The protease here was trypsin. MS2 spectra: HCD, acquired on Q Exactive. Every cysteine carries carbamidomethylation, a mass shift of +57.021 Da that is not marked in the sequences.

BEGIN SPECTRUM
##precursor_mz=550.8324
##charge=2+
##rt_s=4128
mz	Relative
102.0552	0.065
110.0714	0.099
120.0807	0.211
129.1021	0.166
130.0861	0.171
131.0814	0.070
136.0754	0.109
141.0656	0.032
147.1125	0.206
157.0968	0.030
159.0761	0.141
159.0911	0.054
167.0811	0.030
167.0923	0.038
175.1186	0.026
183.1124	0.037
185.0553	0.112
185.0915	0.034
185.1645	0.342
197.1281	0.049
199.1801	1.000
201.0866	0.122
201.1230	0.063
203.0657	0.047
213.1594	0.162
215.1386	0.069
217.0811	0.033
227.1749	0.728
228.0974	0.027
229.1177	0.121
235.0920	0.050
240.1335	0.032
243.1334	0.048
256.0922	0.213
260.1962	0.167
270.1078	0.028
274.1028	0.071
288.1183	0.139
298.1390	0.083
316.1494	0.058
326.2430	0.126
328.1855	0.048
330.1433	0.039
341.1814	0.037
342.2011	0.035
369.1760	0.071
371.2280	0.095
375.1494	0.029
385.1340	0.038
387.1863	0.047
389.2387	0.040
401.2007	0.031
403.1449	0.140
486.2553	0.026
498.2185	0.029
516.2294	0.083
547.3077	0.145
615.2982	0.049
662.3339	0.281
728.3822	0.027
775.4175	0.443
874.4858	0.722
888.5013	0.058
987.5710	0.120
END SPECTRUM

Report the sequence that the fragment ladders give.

Precursor: m/z 550.8324; charge: 2+; neutral mass: 1099.650 Da.

y series | from C-terminus | start H2O + H+ (19.018):
y1 147.1125: +128.0947 = K
y2 260.1962: +113.0837 = L/I
y3 389.2387: +129.0425 = E
y5 547.3077: +158.0690 = a gap, perhaps A + S, or G + T
y6 662.3339: +115.0262 = D
y7 775.4175: +113.0836 = L/I
y8 874.4858: +99.0683 = V
y9 987.5710: +113.0852 = L/I
From the end of the y ladder to the whole peptide (MH+): 113.09 = L/I

b series | from N-terminus | start H+ (1.007):
b2 227.1749: +226.1676 = maybe L/I + L/I
b3 326.2430: +99.0681 = V

These singly charged ions give only part of the sequence: LLVLD{158.0690}ELK. L is written for L/I.

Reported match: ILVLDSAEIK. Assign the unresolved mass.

Gap 158.0690 -> SA (158.069)
Its calculated mass is 1099.649 Da, and the precursor gives 1099.650.

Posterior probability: 0.99
Interpreted peaks:
ion	m/z
a2	199.18
b2	227.17
y8	874.49
y7	775.42
LV-CO internal	185.16
y6	662.33
DSA-H2O internal	256.09
y1	147.11
y1-NH3	130.09
y2	260.20
y1-H2O	129.10
LV internal	213.16
y5	547.31
SA internal	159.08
DSAE internal	403.14
SAE internal	288.12
b3	326.24
AE internal	201.09
LD internal	229.12
y9	987.57
DS-H2O internal	185.06
y3-H2O	371.23
LDS-H2O internal	298.14
DSA internal	274.10
SA-CO internal	131.08
EI-CO internal	215.14
imm E	102.06
LD-CO internal	201.12
LDS internal	316.15
VLD internal	328.19
EI internal	243.13
LDSA internal	387.19
DS internal	203.07
y3	389.24
SA-H2O internal	141.07
SAEI internal	401.20
SAE-H2O internal	270.11